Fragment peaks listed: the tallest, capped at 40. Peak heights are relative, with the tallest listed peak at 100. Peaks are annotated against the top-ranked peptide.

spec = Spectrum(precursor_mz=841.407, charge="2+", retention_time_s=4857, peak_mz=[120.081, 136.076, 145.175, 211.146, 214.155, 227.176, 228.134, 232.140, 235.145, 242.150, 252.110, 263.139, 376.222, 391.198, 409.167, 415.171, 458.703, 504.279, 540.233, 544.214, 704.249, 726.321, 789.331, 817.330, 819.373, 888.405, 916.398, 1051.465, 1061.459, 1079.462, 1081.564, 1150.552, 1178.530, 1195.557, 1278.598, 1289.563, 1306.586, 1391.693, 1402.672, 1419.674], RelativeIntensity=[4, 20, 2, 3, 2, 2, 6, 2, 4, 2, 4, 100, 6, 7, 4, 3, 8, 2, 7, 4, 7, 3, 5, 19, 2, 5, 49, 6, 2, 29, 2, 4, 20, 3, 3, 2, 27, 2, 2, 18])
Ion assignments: 263.14: y2, 916.40: b7, 1079.46: b8, 1306.59: b10, 136.08: imm(Y), 1178.53: b9, 817.33: b6, 1419.67: b11, 458.70: b7^2, 391.20: int. YVQ, 704.25: b5, 540.23: b8^2, 228.13: int. VQ, 1051.47: a8, 376.22: y3, 888.41: a7, 789.33: a6, 120.08: imm(F), 252.11: b2, 544.21: b4, 409.17: b6^2, 211.15: int. LP, 415.17: b3, 1278.60: a10, 214.16: int. QL-28, 1391.69: a11, 242.15: int. QL, 504.28: y4, 1289.56: b10-17, 1061.46: b8-18
Sequence: HNYEC(+57.02)LVYVQLPF
Confidence in the match: 99%
Mods: carbamidomethylation on C5
Chemical formula: C79H112N18O21S
Calculated mass: 1680.7970 Da
Matched intensity: 94%
Bond coverage: 10 of 12
Protein: X-ray repair cross-complementing protein 5 (XRCC5, P13010)
Precursor neutral mass: 1680.799 Da

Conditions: The origin of the sample is Homo sapiens. SILAC-labelled (Arg10/Lys6 vs light) human kidney cells treated with 1 mM MG132 for 16 h; urea lysis, Lys-C/trypsin digestion, anti-K-ε-GG ubiquitin remnant enrichment, nanoLC-MS/MS on Orbitrap Elite. Experimental condition: material: kidney cells; treatment: proteasome inhibitor MG132; dose: 1 mM; time: 16 hours; medium: SILAC DMEM with 10% dialyzed fetal bovine serum; extract: K-ε-GG ubiquitin remnant peptide enrichment; method: SILAC (heavy Arg10/Lys6 vs light), Orbitrap Elite; silac mix: ASB11 overexpression (heavy) vs empty vector (light). The protease here was trypsin. The technique used to fragment the peptides was HCD.